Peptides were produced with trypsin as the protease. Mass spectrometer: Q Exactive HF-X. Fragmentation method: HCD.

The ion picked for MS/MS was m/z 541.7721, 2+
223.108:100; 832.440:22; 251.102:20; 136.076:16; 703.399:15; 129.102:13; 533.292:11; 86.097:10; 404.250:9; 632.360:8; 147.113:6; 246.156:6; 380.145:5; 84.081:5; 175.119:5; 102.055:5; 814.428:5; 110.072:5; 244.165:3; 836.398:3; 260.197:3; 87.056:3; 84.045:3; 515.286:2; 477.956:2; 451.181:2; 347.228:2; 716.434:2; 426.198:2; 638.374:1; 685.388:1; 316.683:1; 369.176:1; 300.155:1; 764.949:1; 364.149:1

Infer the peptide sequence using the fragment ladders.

Given a precursor m/z of 541.7721 and a charge of 2+, the neutral mass equals 1081.530 Da.

Here is the y series, read from the C-terminus and starting from water plus a proton (19.018):
y1 147.113: +128.095 = K
y2 260.197: +113.084 = L/I
y3 347.228: +87.031 = S
y4 404.250: +57.022 = G
y5 533.292: +129.042 = E
y6 632.360: +99.068 = V
y7 703.399: +71.039 = A
y8 832.440: +129.041 = E
How far from the last y ion to MH+? 250.10 = a gap that fits C + F, or S + Y (order open)

b series read N-terminus first; origin at a proton (1.007):
b2 251.102: +250.095 = a gap that fits C + F, or S + Y (order open)
b3 380.145: +129.043 = E
b4 451.181: +71.036 = A

So far the sequence reads [250.095]EAVEGSLK, with masses in place of the unread parts. L = Leu or Ile.

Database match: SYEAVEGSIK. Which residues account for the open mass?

SY weighs 250.095, for the gap of 250.095.
Its calculated mass is 1081.529 Da, and the precursor gives 1081.530.

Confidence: 99%
Ions assigned:
223.11 a2
832.44 y8
251.10 b2
136.08 immonium Y
703.40 y7
129.10 y1-H2O
533.29 y5
86.10 immonium L/I
404.25 y4
632.36 y6
147.11 y1
380.15 b3
84.08 immonium K-NH3
102.06 immonium E
814.43 y8-H2O
260.20 y2
84.05 immonium E-H2O
515.29 y5-H2O
451.18 b4
347.23 y3
685.39 y7-H2O
316.68 y6++
300.16 int EAV
364.15 int YEA